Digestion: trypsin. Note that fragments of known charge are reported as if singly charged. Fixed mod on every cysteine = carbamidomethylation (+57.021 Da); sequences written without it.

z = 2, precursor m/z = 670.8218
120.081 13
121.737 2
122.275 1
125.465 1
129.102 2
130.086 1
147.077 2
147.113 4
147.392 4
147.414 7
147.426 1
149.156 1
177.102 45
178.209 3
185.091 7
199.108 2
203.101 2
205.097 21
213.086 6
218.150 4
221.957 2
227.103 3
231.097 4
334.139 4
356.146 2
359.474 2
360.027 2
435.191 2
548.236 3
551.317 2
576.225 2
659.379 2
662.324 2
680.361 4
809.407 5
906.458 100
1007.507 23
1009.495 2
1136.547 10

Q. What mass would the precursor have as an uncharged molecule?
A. Neutral mass: 1339.629 Da; formula: (m/z − 1.00728) × 2.

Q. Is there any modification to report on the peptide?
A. Modifications to report: none.

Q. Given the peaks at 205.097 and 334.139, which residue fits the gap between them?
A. Subtraction gives 129.042, which matches the residue mass of glutamate (E) (129.043).

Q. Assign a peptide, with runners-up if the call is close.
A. GFETPEEGYLAK (prob. 99%)

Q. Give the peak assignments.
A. y1 147.113, y2 218.150, y5 551.317, y6 680.361, y7 809.407, y8 906.458, y9 1007.507, y10 1136.547, b2 205.097, b3 334.139, b4 435.191, y1-H2O 129.102, y1-NH3 130.086, a2 177.102, internal TP 199.108, internal ET-CO 203.101, internal ET-H2O 213.086, internal PE 227.103, internal ET 231.097, internal PEE 356.146, Imm-F 120.081